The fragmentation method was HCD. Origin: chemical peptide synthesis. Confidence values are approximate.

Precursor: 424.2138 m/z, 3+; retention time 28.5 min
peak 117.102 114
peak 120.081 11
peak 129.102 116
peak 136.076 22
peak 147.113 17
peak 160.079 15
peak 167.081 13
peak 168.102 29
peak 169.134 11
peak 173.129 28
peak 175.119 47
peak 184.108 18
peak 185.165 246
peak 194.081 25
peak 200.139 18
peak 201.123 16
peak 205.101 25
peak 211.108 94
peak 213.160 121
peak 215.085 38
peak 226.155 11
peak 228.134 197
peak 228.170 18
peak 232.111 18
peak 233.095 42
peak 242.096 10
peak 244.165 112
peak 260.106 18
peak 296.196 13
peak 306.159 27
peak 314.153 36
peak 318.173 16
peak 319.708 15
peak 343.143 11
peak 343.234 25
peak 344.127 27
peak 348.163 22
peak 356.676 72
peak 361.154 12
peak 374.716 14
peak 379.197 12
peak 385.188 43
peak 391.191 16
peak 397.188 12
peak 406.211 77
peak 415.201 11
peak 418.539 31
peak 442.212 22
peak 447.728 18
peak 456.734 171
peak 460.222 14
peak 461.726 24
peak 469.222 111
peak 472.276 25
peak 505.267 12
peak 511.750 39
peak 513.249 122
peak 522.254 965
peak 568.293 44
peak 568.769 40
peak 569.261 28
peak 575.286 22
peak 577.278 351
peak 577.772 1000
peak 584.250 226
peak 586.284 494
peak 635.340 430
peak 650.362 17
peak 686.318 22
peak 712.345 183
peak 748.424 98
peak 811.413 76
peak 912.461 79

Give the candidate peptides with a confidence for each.
VQMTVKDYMR, 0.99

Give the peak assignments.
ion	m/z
y_9-NH3 2+	577.772
y_8 2+	522.254
y_9 2+	586.284
y_9-H2O 2+	577.278
y_4	584.250
b_2	228.134
y_5	712.345
y_7 2+	456.734
y_8-H2O 2+	513.249
y_3	469.222
b_2-NH3	211.108
y_7	912.461
y_6 2+	406.211
y_6	811.413
y_5 2+	356.676
y_1	175.119
int MT	233.095
int MT-H2O	215.085
parent-NH3 3+	418.539
int TV-CO	173.129
y_2	306.159
int MT-CO	205.101
y_5-NH3 2+	348.163
b_4-H2O	442.212
imm(Y)	136.076
a_2	200.139
int QM-CO	232.111
y_7-H2O 2+	447.728
int QM	260.106
int VK	228.170
int TV	201.123
y_9 3+	391.191
b_4	460.222
int QMT	361.154
int QMT-H2O	343.143